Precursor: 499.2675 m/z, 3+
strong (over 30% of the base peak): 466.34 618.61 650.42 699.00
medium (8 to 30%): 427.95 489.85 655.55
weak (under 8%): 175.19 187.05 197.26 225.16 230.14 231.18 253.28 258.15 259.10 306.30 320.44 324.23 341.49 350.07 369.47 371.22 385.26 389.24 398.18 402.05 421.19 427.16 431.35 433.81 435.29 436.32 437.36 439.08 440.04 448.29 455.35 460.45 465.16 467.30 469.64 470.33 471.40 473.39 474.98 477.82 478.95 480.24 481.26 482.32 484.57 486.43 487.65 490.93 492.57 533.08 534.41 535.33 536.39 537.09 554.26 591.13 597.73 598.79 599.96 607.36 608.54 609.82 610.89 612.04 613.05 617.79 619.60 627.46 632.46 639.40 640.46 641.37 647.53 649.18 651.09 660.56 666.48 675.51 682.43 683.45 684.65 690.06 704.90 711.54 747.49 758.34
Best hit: VPTEAEMVHLLEK
Confidence in the match: 0.99
PTMs: none | Formula: C66H110N16O21S | Precursor error: +3.6 ppm | Taxon: Acidithiobacillus caldus
Explained peaks: y3 +LEK = 389.24; y5 +HL = 639.40; y7^2 +MV = 435.29; y9^2 +AE = 535.33; y10^2 +E = 599.96; y11^2 +T = 650.42; y12^2 +P = 699.00; y12^3 = 466.34; b2 +VP = 197.26; b12^2 = 675.51; y2-H2O = 258.15; y11-H2O^3 = 427.95; b5-H2O = 480.24; y5 M+1 = 640.46

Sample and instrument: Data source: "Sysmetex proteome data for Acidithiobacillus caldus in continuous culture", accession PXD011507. Taxonomy: Acidithiobacillus caldus. Acetone-precipitated proteins dissolved in urea/thiourea, reduced with DTT, alkylated with iodoacetamide, digested with LysC then trypsin, desalted on STAGE tips; nano-LC with a 180 min gradient, Orbitrap MS/MS, positive mode, data-dependent acquisition. Recorded for this sample: strain: DSM 8584; genome: GCF_000175575.2; setting: axenic continuous culture, 38 °C; medium: Mackintosh basal salt medium with 5 mM potassium tetrathionate, pH 2.0. The enzyme used for digestion was trypsin. Note that the data were acquired on LTQ Orbitrap Elite with CID fragmentation. The fragment scans are low resolution (about ±0.5 m/z).